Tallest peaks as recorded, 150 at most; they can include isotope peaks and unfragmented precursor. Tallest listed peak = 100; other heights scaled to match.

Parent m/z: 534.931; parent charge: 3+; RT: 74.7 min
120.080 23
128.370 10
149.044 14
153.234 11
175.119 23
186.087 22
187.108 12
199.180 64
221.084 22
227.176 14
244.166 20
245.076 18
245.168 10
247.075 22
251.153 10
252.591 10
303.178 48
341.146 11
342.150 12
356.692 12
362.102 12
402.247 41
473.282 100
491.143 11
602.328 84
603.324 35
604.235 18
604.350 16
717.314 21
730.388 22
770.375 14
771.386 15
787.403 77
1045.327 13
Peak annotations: {"175.12": "y1", "186.09": "int(GQ)", "199.18": "a2", "227.18": "b2", "245.08": "int(DE)", "247.08": "int(DM)", "303.18": "y2", "356.69": "y6-H2O++", "362.10": "int(DMD)", "402.25": "y3", "473.28": "y4", "491.14": "int(DMDE)", "602.33": "y5", "717.31": "b6", "730.39": "y6", "770.38": "y7-NH3", "787.40": "y7"}
Proposed peptide: LIDMDEVGQEAVQR (prob. 99%)
Molecular formula: C66H111N19O25S
Theoretical neutral mass: 1601.7719 Da
Share of listed intensity explained: 70%
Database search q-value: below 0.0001
Protein: ATP-dependent protease ATPase subunit ClpY (clpY, P39778)
Organism: Bacillus subtilis
Observed mass: 1601.771 Da
Stretches of unproven order: D3-E6

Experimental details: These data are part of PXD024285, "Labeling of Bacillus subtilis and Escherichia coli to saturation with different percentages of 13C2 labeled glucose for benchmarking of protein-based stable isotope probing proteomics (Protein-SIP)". The study covers Escherichia coli and Bacillus subtilis subsp. subtilis 6051-HGW. Sample details: strain: ATCC 6051; material: cells; medium: Bacillus minimal medium with glucose; treatment: glucose-2-13C labeling; dose: 0% 13C2 glucose (natural abundance). Proteolytic enzyme: trypsin. Mass spectrometer Q Exactive Plus, fragmentation HCD.